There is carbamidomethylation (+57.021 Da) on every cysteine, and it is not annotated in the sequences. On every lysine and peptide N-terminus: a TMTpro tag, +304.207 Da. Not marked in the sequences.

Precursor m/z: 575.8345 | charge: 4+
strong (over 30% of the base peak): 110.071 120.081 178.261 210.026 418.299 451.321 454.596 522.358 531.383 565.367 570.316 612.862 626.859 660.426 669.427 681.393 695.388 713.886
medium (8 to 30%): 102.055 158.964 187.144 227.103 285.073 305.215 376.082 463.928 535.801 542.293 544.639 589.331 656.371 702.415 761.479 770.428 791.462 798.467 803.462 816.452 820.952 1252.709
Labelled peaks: 451.32 (y_1 +K); 522.36 (y_2 +A); 669.43 (y_3 +F); 798.47 (y_4 +E); 713.89 (y_9²⁺); 770.43 (y_10²⁺ +I); 820.95 (y_11²⁺ +T); 418.30 (b_1 +L); 531.38 (b_2 +L); 660.43 (b_3 +E); 761.48 (b_4 +T); 1252.71 (b_8); 695.39 (b_9²⁺ +H); 816.45 (b_11²⁺ +LE); 102.06 (immonium E); 110.07 (immonium H); 120.08 (immonium F); 305.22 (tag ion)
Matches: {"LLETIDQLHLEFAK, carrying a sodium ion in place of a proton (+21.982 Da) at an undetermined site": "90%"}
Protein: Alpha-actinin-2 (Actn2, Q9JI91) | Location: 510-523 | Protein's organism: Mus musculus | Precursor neutral mass: 2299.309 Da

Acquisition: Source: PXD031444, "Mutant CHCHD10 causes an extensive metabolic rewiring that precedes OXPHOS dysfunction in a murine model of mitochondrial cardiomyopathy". This sample is of Mus musculus origin. Conditions of this sample: material: heart. Digestion of the proteins employed trypsin. The instrument in this experiment was Orbitrap Fusion Lumos; ions were fragmented by HCD.